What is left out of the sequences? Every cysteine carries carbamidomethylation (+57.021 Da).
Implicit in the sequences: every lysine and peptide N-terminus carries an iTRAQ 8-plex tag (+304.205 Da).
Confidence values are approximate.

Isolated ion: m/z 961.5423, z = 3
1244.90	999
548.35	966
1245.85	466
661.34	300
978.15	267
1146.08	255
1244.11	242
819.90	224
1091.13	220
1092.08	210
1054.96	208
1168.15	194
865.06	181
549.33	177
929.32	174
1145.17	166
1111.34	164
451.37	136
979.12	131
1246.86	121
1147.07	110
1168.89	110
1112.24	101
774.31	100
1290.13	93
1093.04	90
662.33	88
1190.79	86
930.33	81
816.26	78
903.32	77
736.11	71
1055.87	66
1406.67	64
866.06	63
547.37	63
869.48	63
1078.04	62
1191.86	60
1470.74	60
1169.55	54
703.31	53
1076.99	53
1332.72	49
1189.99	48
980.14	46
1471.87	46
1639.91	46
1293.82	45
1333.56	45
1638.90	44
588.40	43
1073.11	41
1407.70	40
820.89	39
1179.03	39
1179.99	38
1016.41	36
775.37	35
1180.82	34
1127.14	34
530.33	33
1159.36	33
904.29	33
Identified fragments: 451.37 -> y1, 548.35 -> y2, 661.34 -> y3, 774.31 -> y4, 1638.90 -> y11, 819.90 -> y11++, 869.48 -> y12++, 588.40 -> b3, 703.31 -> b4, 1016.41 -> b7, 1244.90 -> b9, 1470.74 -> b11, 736.11 -> b11++, 1054.96 -> b16++, 1111.34 -> b17++, 1168.15 -> b18++, 530.33 -> y2-H2O, 549.33 -> y2 isotope, 662.33 -> y3 isotope, 775.37 -> y4 isotope, 1245.85 -> b9 isotope, 1471.87 -> b11 isotope, 1639.91 -> y11 isotope
Top hit: ALVDILSEVPESM(ox)FQEILPK - 99%
Modifications: oxidation on M13 | Share of listed intensity explained: 54% | Cleavages seen: 10 of 19 | Protein: Myb-binding protein 1A (Mybbp1a, O35821) | Location: 178-197 | Precursor neutral mass: 2881.605 Da

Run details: Derived from Rattus rattus. Recorded for this sample: material: INS-1E insulinoma cells; strain: INS-1E. Digestion: trypsin. MS instrument: LTQ Orbitrap Velos | fragmentation: CID. The fragment scans are low resolution (about ±0.5 m/z).